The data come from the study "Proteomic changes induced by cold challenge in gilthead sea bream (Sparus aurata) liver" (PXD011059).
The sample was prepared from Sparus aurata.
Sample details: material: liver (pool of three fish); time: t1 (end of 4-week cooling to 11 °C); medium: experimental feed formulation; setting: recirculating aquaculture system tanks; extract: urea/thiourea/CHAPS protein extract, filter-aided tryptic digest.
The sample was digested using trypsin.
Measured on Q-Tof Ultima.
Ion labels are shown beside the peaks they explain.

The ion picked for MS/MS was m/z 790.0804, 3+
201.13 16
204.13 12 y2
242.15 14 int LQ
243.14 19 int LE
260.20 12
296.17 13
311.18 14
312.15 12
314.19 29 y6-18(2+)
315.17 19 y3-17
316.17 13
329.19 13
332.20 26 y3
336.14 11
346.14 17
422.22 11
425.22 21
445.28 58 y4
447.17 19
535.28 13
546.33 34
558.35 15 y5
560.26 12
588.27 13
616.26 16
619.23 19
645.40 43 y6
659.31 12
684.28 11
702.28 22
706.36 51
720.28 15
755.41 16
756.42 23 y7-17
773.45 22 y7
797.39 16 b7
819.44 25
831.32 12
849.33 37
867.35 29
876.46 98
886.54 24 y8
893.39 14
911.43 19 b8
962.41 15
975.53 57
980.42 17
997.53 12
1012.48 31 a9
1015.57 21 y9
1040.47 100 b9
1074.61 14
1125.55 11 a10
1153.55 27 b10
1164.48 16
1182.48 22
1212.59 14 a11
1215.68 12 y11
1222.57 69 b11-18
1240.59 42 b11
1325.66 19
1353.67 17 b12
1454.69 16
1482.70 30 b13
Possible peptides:
* [Gln->pyro-Glu]-QALESERNELSIELQSLLQGK (99%)
Modified residues: cyclisation to pyroglutamate on the N-terminus
Formula: C101H170N28O37
Calculated monoisotopic mass: 2367.2282 Da
Precursor mass error: -3.7 ppm
Cleavages seen: 13 of 20
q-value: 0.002
Protein match: Myosin-9 (MYH9, A0A671YF00)
Location: 1232-1252
Residues the ladder does not order: Q1-R7, G20-K21